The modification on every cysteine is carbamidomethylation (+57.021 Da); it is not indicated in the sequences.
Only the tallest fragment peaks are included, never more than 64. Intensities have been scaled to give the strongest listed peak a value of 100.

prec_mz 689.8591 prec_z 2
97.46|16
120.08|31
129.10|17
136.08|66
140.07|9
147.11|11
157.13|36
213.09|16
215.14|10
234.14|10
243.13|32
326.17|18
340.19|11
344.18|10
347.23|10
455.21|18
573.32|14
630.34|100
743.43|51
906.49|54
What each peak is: y1 147.11 | y2 234.14 | y3 347.23 | y5 573.32 | y6 630.34 | y7 743.43 | y8 906.49 | b3 344.18 | y1-H2O 129.10 | b2-H2O 213.09 | b3-H2O 326.17 | b4-H2O 455.21 | internal TL 215.14 | internal LE 243.13 | immonium Y 136.08
Call: ETLEYLGPELSK (confidence 0.99)
Calculated mass: 1377.7028 Da
Intensity explained: 81%
Backbone bonds with an ion: 8 of 11
From protein: NADH:flavin oxidoreductase/NADH oxidase N-terminal domain-containing protein (CHLRE_17g727300v5, A8J6R7)
Protein positions: 254-265
Taxon: Chlamydomonas reinhardtii
Observed mass: 1377.704 Da
Order taken from the database: E1-L3, P8-E9

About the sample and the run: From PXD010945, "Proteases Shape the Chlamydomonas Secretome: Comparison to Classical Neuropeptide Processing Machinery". The material is from Chlamydomonas reinhardtii. Digestion enzyme: trypsin. Which instrument? Orbitrap Fusion.